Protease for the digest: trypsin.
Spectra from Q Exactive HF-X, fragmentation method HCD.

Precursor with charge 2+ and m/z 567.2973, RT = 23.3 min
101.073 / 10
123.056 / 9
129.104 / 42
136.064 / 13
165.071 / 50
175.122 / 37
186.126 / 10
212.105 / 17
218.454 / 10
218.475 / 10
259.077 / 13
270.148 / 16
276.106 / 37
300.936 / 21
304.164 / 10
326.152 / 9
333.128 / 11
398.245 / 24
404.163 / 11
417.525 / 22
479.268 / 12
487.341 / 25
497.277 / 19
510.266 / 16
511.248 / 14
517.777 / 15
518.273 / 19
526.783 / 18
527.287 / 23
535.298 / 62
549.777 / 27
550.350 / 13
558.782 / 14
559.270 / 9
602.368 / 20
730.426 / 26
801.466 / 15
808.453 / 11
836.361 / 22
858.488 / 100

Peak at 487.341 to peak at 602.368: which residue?
The gap comes to 115.027. The residue that fits is aspartate (D), residue mass 115.027.

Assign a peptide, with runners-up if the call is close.
M(ox)QGAQDALKR, 0.99

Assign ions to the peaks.
175.122 y1 +R; 487.341 y4 +ALK; 602.368 y5 +D; 730.426 y6 +Q; 801.466 y7 +A; 858.488 y8 +G; 276.106 b2 +M(ox)Q; 333.128 b3 +G; 404.163 b4 +A; 212.105 b2-CH4SO; 259.077 b2-NH3; 535.298 precursor-CH4SO++; 558.782 precursor-NH3++; 101.073 imm. Q

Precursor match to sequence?
Taking 567.2902 as the calculated m/z, the error equals +12.5 ppm.

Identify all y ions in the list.
y1, y4, y5, y6, y7 and y8.

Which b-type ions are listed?
b2, b3 and b4.

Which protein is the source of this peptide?
Ribosome-recycling factor (frr, A0ABS7V518, Leuconostoc gelidum), residues 12 to 21 (not unique: other genes encoding it, 1).